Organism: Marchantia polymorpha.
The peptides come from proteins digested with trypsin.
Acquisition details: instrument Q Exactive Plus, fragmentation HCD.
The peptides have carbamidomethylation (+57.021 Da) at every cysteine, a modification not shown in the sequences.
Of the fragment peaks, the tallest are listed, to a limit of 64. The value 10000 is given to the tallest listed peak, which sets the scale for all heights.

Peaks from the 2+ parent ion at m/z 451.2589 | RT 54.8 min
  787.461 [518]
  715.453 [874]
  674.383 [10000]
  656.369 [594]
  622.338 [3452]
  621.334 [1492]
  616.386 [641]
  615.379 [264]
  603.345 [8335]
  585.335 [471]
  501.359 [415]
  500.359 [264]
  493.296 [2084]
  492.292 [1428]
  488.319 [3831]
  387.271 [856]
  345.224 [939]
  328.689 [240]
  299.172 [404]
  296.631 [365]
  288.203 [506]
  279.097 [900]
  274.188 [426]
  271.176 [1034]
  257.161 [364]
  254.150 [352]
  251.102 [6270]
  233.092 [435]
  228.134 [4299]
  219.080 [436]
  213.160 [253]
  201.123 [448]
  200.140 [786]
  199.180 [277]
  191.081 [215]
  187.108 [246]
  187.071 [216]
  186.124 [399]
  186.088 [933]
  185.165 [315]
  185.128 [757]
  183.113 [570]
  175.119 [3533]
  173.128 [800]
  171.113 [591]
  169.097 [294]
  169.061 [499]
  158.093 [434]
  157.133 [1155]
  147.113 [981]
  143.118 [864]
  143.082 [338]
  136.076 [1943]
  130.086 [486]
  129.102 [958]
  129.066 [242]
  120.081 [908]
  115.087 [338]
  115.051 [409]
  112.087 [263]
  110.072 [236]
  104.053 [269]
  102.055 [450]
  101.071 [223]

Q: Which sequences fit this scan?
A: GGLADTVLR (confidence 0.99)

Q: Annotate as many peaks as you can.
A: imm R-NH3 112.087 | b2 115.051 | int GL-CO 143.118 | int LA-CO 157.133 | y1-NH3 158.093 | int GL 171.113 | int TV-CO 173.128 | y1 175.119 | int TV-H2O 183.113 | int LA 185.128 | int VL-CO 185.165 | int AD 187.071 | a3 200.140 | int TV 201.123 | int VL 213.160 | b3 228.134 | y2-NH3 271.176 | y2 288.203 | b4 299.172 | y6-H2O++ 328.689 | y3 387.271 | y4 488.319 | y5-H2O 585.335 | y5 603.345 | y6-H2O 656.369 | y6 674.383 | y7 787.461

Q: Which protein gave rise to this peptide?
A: DnaJ homologue subfamily C GRV2/DNAJC13 N-terminal domain-containing protein (AXG93_857s1430, A0A176WCD4), residues 117 to 125 (not unique: other genes encoding it, 1).

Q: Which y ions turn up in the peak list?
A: y1, y2, y3, y4, y5, y6 and y7.